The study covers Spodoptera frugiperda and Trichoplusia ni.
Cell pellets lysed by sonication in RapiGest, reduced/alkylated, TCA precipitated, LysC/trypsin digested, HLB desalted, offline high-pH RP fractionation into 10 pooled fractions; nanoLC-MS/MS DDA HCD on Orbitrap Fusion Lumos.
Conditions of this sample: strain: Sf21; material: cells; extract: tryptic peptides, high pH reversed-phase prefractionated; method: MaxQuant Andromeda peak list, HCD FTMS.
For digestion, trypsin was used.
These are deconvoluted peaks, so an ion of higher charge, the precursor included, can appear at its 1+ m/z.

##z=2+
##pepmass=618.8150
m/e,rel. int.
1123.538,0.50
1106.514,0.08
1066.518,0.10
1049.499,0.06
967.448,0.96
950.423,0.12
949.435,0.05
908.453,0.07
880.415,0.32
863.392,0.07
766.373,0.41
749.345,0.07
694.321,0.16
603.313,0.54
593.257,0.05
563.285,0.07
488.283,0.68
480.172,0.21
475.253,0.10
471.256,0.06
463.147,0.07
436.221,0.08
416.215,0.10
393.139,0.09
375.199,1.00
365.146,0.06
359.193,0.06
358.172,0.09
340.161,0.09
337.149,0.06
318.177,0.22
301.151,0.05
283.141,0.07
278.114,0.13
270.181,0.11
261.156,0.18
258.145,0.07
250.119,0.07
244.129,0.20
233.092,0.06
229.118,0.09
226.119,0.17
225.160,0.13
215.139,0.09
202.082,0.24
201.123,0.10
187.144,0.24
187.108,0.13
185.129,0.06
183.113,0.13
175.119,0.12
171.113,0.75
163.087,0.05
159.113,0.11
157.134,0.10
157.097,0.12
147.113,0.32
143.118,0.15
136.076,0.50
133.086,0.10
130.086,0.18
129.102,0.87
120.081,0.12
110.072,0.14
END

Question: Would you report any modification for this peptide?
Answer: No.

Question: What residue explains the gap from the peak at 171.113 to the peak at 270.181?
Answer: It works out to 99.068, which fits valine (V) (residue mass 99.068).

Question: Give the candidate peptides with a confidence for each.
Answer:
1. IGVSNYDIGGNK - confident, 99%

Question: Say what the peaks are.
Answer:
ion	m/z
y4	375.20
y9	967.45
y1-H2O	129.10
b2	171.11
y5	488.28
y6	603.31
imm Y	136.08
y11	1123.54
y7	766.37
y1	147.11
y8	880.42
int(SN)	202.08
y3	318.18
int(SNYD)	480.17
y2-NH3	244.13
y1-NH3	130.09
y2	261.16
a2	143.12
int(VS)	187.11
int(NY)	278.11
int(GV)	157.10
y9-NH3	950.42
int(VS-CO)	159.11
b3	270.18
y10	1066.52
int(DI-CO)	201.12
int(DI)	229.12
int(NYD)	393.14
y4-NH3	358.17
y11-NH3	1106.51
y8-NH3	863.39
int(NY-CO)	250.12
b7	749.35
int(SNY)	365.15
b5	471.26
y10-NH3	1049.50
y9-H2O	949.44
y3-NH3	301.15